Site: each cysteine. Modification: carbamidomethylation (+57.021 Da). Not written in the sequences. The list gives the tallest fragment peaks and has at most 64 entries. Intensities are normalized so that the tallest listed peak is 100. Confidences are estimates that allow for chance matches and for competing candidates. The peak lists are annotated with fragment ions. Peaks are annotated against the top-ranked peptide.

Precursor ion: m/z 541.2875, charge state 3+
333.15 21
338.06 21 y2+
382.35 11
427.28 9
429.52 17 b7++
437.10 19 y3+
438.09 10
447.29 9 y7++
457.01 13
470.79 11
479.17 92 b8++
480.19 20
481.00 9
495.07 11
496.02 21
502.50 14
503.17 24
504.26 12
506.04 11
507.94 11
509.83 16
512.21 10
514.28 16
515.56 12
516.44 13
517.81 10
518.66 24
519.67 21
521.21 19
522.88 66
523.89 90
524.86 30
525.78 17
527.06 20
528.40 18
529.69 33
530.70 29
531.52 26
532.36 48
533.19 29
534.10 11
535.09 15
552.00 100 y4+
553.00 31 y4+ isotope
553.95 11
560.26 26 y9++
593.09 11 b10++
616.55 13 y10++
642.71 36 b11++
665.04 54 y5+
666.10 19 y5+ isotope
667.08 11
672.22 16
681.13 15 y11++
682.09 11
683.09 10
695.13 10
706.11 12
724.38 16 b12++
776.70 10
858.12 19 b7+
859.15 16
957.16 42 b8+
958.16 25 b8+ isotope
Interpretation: FIEIPEEVLDVYR (0.99)
Modified residues: none | Theoretical neutral mass: 1620.8399 Da | Mass error: +0.5 ppm | Bond coverage: 10 of 12

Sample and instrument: Digestion enzyme: trypsin. Fragmentation = CID. Fragment tolerance: 0.5 m/z.